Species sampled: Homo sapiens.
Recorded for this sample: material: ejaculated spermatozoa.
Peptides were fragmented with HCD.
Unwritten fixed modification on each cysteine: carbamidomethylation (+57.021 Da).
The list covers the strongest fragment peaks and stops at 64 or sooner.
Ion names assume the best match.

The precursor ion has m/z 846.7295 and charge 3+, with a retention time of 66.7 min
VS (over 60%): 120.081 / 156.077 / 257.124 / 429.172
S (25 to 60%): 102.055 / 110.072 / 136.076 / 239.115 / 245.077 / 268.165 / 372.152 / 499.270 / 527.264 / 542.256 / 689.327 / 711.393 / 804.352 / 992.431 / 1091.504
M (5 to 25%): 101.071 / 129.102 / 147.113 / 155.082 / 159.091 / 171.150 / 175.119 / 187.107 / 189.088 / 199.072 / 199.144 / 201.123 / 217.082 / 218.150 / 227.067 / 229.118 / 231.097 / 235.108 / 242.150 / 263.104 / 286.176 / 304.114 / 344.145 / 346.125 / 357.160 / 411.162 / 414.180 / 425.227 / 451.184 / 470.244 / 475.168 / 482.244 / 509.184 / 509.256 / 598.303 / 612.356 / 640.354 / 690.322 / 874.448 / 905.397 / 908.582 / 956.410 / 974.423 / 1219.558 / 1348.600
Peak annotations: 156.077 -> y1 +H; 257.124 -> y2 +T; 372.152 -> y3 +D; 429.172 -> y4 +G; 542.256 -> y5 +L; 689.327 -> y6 +F; 804.352 -> y7 +D; 905.397 -> y8 +T; 992.431 -> y9 +S; 1091.504 -> y10 +V; 155.082 -> b2 +GP; 357.160 -> b4 +MA; 414.180 -> b5 +G; 527.264 -> b6 +I; 640.354 -> b7 +L; 711.393 -> b8 +A; 874.448 -> b9 +Y; 1219.558 -> b12 +TED; 1348.600 -> b13 +E; 239.115 -> y2-H2O; 411.162 -> y4-H2O; 974.423 -> y9-H2O; 509.256 -> b6-H2O; 499.270 -> a6; 612.356 -> a7; 171.150 -> internal-VV-CO; 187.107 -> internal-VS; 189.088 -> internal-ST; 199.072 -> internal-TD-H2O; 199.144 -> internal-VV; 201.123 -> internal-EV-CO; 217.082 -> internal-TD; 227.067 -> internal-ED-H2O; 229.118 -> internal-EV; 231.097 -> internal-TE; 235.108 -> internal-AY; 242.150 -> internal-AGI; 245.077 -> internal-ED; 263.104 -> internal-DF; 268.165 -> internal-VVS-H2O; 286.176 -> internal-VVS; 304.114 -> internal-STD; 344.145 -> internal-DEV; 346.125 -> internal-TED; 451.184 -> internal-STDF; 470.244 -> internal-PMAGI; 475.168 -> internal-TEDE; 509.184 -> internal-YTED; 102.055 -> imm E; 110.072 -> imm H; 120.081 -> imm F; 136.076 -> imm Y
Top hit: GPMAGILAYTEDEVVSTDFLGDTH
Estimated probability: 0.99
PTMs: none
Formula: C111H168N26O40S
Mass error: +1.4 ppm
Matched intensity: 88%
Taxon: Homo sapiens
Observed mass: 2537.167 Da
Order not fixed by the main ion series: G1-P2, M3-A4, T10-D12